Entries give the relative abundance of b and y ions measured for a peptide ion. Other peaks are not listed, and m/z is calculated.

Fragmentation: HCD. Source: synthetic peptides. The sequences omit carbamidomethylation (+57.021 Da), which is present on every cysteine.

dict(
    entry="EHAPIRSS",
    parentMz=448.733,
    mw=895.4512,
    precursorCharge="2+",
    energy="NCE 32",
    peak_mz=[267.109,338.146,384.212,462.267,559.320,630.357,767.416],
    I=[40.99,14.00,26.00,5.00,81.01,100.00,1.00],
    ann=["b(2)+","b(3)+","y(7)++","y(4)+","y(5)+","y(6)+","y(7)+"]
)

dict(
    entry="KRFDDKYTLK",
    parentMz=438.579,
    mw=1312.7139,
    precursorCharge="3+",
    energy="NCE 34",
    peak_mz=[147.113,260.197,274.153,285.203,326.705,331.666,361.245,384.219,395.714,432.272,477.246,524.308,527.769,547.299,584.311,593.317,652.403,662.326,767.430,790.421,953.484],
    I=[100.00,44.89,4.08,8.17,16.33,4.08,36.75,30.62,24.49,6.12,20.40,71.45,24.49,95.91,10.20,8.17,8.17,59.19,4.08,20.40,4.08],
    ann=["y(1)+","y(2)+","b(4)++","b(2)+","y(5)++","b(5)++","y(3)+","y(6)++","b(6)++","b(3)+","b(7)++","y(4)+","b(8)++","b(4)+","b(9)++","y(9)++","y(5)+","b(5)+","y(6)+","b(6)+","b(7)+"]
)

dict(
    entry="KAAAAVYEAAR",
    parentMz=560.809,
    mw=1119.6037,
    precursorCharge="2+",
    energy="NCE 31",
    peak_mz=[175.119,200.139,271.176,317.193,342.214,413.251,446.236,512.319,609.299,708.367,779.405,850.442,921.479],
    I=[7.00,32.01,13.00,5.00,8.00,5.00,6.00,7.00,28.00,28.00,37.99,43.99,100.00],
    ann=["y(1)+","b(2)+","b(3)+","y(3)+","b(4)+","b(5)+","y(4)+","b(6)+","y(5)+","y(6)+","y(7)+","y(8)+","y(9)+"]
)

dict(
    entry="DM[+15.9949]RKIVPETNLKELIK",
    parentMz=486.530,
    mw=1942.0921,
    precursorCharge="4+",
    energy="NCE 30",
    peak_mz=[147.113,260.197,274.136,330.679,373.281,380.213,395.568,466.285,479.800,493.260,502.324,524.280,543.784,544.322,547.266,561.975,592.848,599.669,600.806,642.382,657.348,660.350,759.418,785.917,842.459,958.593],
    I=[18.01,4.00,2.00,10.00,2.00,26.00,20.00,2.00,8.00,6.00,8.00,2.00,4.00,6.00,6.00,6.00,100.00,2.00,6.00,10.00,6.00,4.00,8.00,4.00,6.00,4.00],
    ann=["y(1)+","y(2)+","b(4)++","b(5)++","y(3)+","b(6)++","y(10)+++","y(12)+++","y(8)++","b(8)++","y(4)+","b(13)+++","b(9)++","y(9)++","b(4)+","b(14)+++","y(10)++","b(15)+++","b(10)++","y(11)++","b(11)++","b(5)+","b(6)+","b(13)++","b(14)++","y(8)+"]
)

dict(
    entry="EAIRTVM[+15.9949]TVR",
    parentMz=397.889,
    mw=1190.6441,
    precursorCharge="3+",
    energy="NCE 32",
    peak_mz=[175.119,201.087,274.187,375.235,439.747,496.289,509.273,522.270,531.808,571.320,621.339,722.387],
    I=[67.29,3.64,54.54,100.00,50.93,38.18,20.00,89.11,18.18,1.82,5.45,7.28],
    ann=["y(1)+","b(2)+","y(2)+","y(3)+","y(7)++","y(8)++","b(9)++","y(4)+","y(9)++","b(5)+","y(5)+","y(6)+"]
)

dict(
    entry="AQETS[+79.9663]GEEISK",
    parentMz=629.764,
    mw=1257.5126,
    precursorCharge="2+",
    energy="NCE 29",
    peak_mz=[147.113,200.103,234.145,329.146,347.229,476.271,662.336,829.334,1059.424],
    I=[30.00,100.00,41.99,22.00,18.99,24.00,18.01,12.00,12.00],
    ann=["y(1)+","b(2)+","y(2)+","b(3)+","y(3)+","y(4)+","y(6)+","y(7)+","y(9)+"]
)

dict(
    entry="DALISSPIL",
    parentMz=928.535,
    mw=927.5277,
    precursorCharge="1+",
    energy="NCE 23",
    peak_mz=[187.071,245.186,300.155,342.239,413.239,429.271,500.271,516.303,587.304,629.387,684.356,742.471,797.440],
    I=[1.00,2.00,32.01,100.00,37.99,37.99,11.00,31.01,38.99,13.00,8.00,5.00,18.01],
    ann=["b(2)+","y(2)+","b(3)+","y(3)+","b(4)+","y(4)+","b(5)+","y(5)+","b(6)+","y(6)+","b(7)+","y(7)+","b(8)+"]
)

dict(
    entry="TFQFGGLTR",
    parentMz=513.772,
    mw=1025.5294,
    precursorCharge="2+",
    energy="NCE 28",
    peak_mz=[175.119,249.123,252.150,276.167,325.685,377.182,389.251,389.714,446.272,463.248,503.294,524.250,650.362,778.421,925.489],
    I=[6.00,46.00,4.00,12.00,1.00,25.00,5.00,16.00,12.00,6.00,70.02,4.00,98.00,100.00,2.00],
    ann=["y(1)+","b(2)+","y(5)++","y(2)+","y(6)++","b(3)+","y(3)+","y(7)++","y(4)+","y(8)++","y(5)+","b(4)+","y(6)+","y(7)+","y(8)+"]
)

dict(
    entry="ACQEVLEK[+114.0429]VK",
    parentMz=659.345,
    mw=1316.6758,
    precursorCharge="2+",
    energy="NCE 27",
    peak_mz=[147.113,232.075,246.181,360.134,365.727,415.261,488.319,489.176,543.811,588.245,617.362,623.827,701.329,730.446,829.514,830.371,958.557,1072.509,1086.615,1171.578],
    I=[18.01,64.01,13.00,22.00,2.00,2.00,29.00,38.99,20.00,18.99,54.00,37.01,9.00,100.00,71.00,5.00,77.98,5.00,81.98,8.00],
    ann=["y(1)+","b(2)+","y(2)+","b(3)+","y(5)++","y(6)++","y(3)+","b(4)+","y(8)++","b(5)+","y(4)+","y(9)++","b(6)+","y(5)+","y(6)+","b(7)+","y(7)+","b(8)+","y(8)+","b(9)+"]
)

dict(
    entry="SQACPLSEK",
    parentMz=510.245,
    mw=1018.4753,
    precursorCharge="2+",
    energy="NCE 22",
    peak_mz=[147.113,216.098,276.155,287.135,363.187,402.700,447.166,466.729,573.324,657.302,733.355,744.334,804.392,873.377],
    I=[2.00,60.99,1.00,14.00,5.00,2.00,8.00,5.00,26.00,2.00,25.00,1.00,100.00,1.00],
    ann=["y(1)+","b(2)+","y(2)+","b(3)+","y(3)+","y(7)++","b(4)+","y(8)++","y(5)+","b(6)+","y(6)+","b(7)+","y(7)+","b(8)+"]
)